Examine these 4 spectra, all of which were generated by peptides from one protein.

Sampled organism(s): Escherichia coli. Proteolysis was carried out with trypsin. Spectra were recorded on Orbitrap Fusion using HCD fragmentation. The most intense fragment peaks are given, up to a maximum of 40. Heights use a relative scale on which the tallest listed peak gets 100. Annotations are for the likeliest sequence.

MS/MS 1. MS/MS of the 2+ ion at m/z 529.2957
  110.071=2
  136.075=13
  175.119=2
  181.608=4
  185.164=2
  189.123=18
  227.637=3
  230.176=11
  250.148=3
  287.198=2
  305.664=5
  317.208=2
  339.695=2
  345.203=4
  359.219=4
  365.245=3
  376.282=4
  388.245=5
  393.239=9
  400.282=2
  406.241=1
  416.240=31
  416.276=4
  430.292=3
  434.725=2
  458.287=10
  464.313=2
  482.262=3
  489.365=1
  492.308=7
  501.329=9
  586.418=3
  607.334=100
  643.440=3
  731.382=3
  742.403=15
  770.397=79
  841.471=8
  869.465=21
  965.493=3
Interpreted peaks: immonium Y = 136.075, y2 = 189.123, a1 = 365.245, b1 = 393.239, a2 = 464.313, b2 = 492.308, b3 = 607.334, a4 = 742.403, b4 = 770.397, a5 = 841.471, b5 = 869.465
Shortlist:
* [TMT6plex]-YVDYVLG (prob. 90%)

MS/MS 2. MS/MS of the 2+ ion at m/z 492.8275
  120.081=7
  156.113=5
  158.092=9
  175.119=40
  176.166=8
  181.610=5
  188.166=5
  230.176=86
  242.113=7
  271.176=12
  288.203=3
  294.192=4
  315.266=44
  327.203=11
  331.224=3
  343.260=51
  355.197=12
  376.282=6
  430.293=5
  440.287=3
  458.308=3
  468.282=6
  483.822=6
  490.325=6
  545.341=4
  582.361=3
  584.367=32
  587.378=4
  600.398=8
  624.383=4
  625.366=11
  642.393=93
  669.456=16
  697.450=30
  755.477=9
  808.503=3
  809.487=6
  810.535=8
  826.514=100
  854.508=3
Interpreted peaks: y1-NH3 = 158.092, y1 = 175.119, internal PSG = 242.113, y2-NH3 = 271.176, y2 = 288.203, internal PSGI = 355.197, y4 = 458.308, internal PSGIL = 468.282, p-H2O++ = 483.822, y5 = 545.341, b4 = 584.367, y6-H2O = 624.383, y6-NH3 = 625.366, y6 = 642.393, b5 = 697.450, b6 = 810.535
Shortlist:
* [TMT6plex]-IPSGILR (prob. 99%)

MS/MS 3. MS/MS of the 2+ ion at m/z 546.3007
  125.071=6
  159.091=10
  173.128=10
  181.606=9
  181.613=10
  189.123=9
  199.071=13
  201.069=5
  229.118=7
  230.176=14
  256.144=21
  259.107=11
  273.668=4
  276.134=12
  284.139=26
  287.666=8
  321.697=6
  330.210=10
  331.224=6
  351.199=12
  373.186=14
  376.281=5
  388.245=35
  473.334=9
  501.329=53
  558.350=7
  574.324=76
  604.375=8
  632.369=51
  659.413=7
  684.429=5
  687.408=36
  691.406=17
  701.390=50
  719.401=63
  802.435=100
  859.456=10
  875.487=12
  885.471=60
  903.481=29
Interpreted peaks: immonium W = 159.091, y2 = 189.123, internal LD = 229.118, b1 = 331.224, b2 = 388.245, b3 = 574.324, a4 = 659.413, b4 = 687.408, b5 = 802.435, a6 = 875.487, b6-H2O = 885.471, b6 = 903.481
Shortlist:
* [TMT6plex]-TGWLDTVA (prob. 99%)

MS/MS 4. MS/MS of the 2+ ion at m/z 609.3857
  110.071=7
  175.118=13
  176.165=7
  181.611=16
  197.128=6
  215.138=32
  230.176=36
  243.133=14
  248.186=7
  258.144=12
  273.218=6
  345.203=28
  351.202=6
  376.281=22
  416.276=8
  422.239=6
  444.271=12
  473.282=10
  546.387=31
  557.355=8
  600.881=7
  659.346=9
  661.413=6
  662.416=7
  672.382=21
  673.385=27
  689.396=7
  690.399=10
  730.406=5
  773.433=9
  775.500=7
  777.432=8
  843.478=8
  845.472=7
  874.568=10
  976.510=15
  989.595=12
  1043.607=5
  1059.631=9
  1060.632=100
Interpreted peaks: b1 = 345.203, y1 = 376.281, a2 = 416.276, b2 = 444.271, y3 = 546.387, b3 = 557.355, y4 = 661.413, b4 = 672.382
Shortlist:
* [TMT6plex]-DVLDGLK[TMT6plex] (prob. 98%)

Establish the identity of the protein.
Adenylosuccinate synthetase (purA, P0A7D6).

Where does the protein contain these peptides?
IPSGILR (56-62), YVDYVLG (259-265), TGWLDTVA (308-315), DVLDGLK (334-340).

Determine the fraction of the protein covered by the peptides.
In residues: 29 of 432, or 7%.